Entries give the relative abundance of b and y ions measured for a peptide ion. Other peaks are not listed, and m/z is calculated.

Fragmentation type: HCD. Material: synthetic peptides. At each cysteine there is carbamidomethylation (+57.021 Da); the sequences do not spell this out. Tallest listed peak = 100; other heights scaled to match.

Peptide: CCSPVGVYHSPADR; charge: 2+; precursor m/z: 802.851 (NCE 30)
(175.119, 54.6) y1
(321.069, 56.5) b2
(408.101, 74.2) b3
(458.236, 58.0) y4
(545.268, 55.9) y5
(599.304, 70.9) y11^2+
(642.820, 60.3) y12^2+
(682.327, 42.4) y6
(845.390, 100.0) y7
(1001.480, 87.5) y9
(1197.601, 98.2) y11
(1284.633, 56.1) y12

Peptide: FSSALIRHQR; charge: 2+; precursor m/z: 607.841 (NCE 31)
(175.119, 100.0) y1
(235.108, 10.7) b2
(303.178, 10.0) y2
(393.177, 11.0) b4
(440.236, 38.3) y3
(447.275, 13.2) y7^2+
(490.791, 8.9) y8^2+
(775.446, 12.0) b7
(912.505, 11.1) b8
(1040.564, 50.8) b9

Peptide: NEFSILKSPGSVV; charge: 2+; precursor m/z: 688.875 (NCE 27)
(118.086, 7.1) y1
(217.155, 23.5) y2
(244.093, 100.0) b2
(304.187, 1.3) y3
(361.208, 0.7) y4
(391.161, 64.2) b3
(458.261, 41.5) y5
(478.193, 22.7) b4
(537.285, 1.9) b10^2+
(545.293, 25.6) y6
(567.332, 3.2) y11^2+
(580.801, 9.2) b11^2+
(591.277, 7.5) b5
(630.335, 5.6) b12^2+
(673.388, 46.3) y7
(704.361, 10.7) b6
(786.472, 62.8) y8
(832.456, 2.4) b7
(899.556, 24.0) y9
(919.488, 17.2) b8
(986.588, 48.0) y10
(1073.563, 3.7) b10
(1133.656, 35.5) y11
(1160.595, 18.3) b11
(1259.663, 3.8) b12

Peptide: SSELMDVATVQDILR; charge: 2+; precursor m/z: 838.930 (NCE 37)
(175.071, 13.4) b2
(175.119, 29.4) y1
(288.203, 10.0) y2
(304.114, 51.5) b3
(401.287, 35.0) y3
(417.198, 19.6) b4
(516.314, 10.6) y4
(644.373, 20.1) y5
(663.265, 1.8) b6
(743.441, 21.0) y6
(844.489, 47.8) y7
(915.526, 100.0) y8
(1014.594, 45.0) y9
(1129.621, 65.8) y10
(1260.662, 43.0) y11
(1373.746, 9.4) y12